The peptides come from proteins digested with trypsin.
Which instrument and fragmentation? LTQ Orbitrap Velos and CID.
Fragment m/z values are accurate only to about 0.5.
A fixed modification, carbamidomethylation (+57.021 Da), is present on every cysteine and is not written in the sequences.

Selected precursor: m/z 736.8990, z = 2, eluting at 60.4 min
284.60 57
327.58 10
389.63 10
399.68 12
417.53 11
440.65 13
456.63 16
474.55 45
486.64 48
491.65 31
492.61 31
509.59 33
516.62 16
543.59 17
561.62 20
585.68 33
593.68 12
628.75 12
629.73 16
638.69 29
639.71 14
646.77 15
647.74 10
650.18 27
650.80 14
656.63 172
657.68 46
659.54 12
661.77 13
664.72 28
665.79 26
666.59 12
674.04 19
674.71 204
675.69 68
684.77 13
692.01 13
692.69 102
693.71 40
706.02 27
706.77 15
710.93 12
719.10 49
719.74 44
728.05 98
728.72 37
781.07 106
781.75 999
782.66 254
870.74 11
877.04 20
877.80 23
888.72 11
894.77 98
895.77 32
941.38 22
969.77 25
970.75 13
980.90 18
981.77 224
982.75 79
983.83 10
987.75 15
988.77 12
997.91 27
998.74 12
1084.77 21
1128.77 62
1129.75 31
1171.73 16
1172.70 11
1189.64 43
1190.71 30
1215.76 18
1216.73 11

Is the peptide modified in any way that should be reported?
Yes, it is modified: a heavy SILAC label on R14.

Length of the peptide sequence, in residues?
Length: 14 residues.

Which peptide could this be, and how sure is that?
{"VGTSFSIPVVSDVR(+10)": "99%"}

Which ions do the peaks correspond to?
284.60 -> y2, 474.55 -> b5-18, 486.64 -> y4, 491.65 -> y9(2+), 492.61 -> b5, 585.68 -> y5, 664.72 -> a7, 674.71 -> b7-18, 675.69 -> b7-18 iso1, 692.69 -> b7, 693.71 -> b7 iso1, 728.05 -> prec-18(2+), 781.75 -> y7, 782.66 -> y7 iso1, 877.80 -> y8-17, 894.77 -> y8, 895.77 -> y8 iso1, 969.77 -> b10-18, 970.75 -> b10-18 iso1, 981.77 -> y9, 982.75 -> y9 iso1, 1128.77 -> y10, 1129.75 -> y10 iso1

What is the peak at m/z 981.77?
Ion: y9. m/z: 981.77. Corresponds to the last 9 residues (SIPVVSDVR), charge 1+.

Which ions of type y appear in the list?
y2, y4, y5, y7, y8, y9 and y10.

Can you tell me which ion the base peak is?
m/z 781.75 = y7; the last 7 residues (PVVSDVR), charge 1+.